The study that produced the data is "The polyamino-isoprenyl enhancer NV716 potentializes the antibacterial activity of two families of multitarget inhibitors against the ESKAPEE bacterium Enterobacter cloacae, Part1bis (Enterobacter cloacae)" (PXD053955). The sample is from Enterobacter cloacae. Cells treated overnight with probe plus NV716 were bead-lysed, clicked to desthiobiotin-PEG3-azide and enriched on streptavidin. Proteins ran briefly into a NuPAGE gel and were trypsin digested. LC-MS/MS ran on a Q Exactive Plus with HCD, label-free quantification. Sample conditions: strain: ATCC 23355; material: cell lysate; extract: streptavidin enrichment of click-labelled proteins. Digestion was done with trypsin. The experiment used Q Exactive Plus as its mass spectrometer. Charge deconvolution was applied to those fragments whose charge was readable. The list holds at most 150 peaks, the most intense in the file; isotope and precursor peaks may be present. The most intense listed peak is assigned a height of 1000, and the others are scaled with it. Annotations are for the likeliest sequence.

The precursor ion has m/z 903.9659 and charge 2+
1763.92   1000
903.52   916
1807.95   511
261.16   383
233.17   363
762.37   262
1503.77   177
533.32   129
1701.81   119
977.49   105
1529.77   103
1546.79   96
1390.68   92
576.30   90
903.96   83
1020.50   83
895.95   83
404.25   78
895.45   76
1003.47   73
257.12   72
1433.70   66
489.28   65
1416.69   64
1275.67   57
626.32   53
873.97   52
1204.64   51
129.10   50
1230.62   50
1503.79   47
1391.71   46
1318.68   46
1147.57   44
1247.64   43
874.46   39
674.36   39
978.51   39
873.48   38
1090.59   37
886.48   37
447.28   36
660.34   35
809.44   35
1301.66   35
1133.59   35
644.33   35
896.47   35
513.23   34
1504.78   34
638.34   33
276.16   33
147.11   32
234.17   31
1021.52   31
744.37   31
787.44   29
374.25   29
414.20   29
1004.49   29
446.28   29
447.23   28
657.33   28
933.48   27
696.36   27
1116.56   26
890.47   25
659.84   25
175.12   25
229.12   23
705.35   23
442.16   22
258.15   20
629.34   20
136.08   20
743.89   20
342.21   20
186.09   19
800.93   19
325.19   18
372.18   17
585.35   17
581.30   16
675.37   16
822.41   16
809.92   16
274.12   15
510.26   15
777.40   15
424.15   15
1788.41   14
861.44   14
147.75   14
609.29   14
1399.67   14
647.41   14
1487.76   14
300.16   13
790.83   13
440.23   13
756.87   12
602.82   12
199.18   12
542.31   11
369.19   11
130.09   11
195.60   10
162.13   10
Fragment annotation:
129.10,y1-H2O
130.09,y1-NH3
147.11,y1
233.17,a2
234.17,a2 isotope
258.15,y2-H2O
261.16,b2
276.16,y2
300.16,int. LDA
342.21,int. LLD
374.25,b3
404.25,y3
414.20,int. LDAN
489.28,b4
542.31,b5-H2O
576.30,y5
657.33,b6-NH3
659.84,y12++
660.34,y12++ isotope
674.36,b6
675.37,b6 isotope
705.35,y6
744.37,y7-H2O
762.37,y7
787.44,b7
822.41,b15-NH3++
895.45,p-NH3++
895.95,p-NH3++ isotope
933.48,y8
1003.47,y9-NH3
1004.49,y9-NH3 isotope
1020.50,y9
1021.52,y9 isotope
1116.56,y10-NH3
1133.59,y10
1230.62,y11-NH3
1247.64,y11
1301.66,y12-NH3
1318.68,y12
1416.69,y13-NH3
1433.70,y13
1529.77,y14-NH3
1546.79,y14
Leading candidate: FLLDANLSK(carb)GEGDKEK
Reliability: probable, 90%
Calculated monoisotopic mass: 1805.9159 Da | Mass error: +0.7 ppm | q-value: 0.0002 | Stretches of unproven order: F1-L2, G12-D13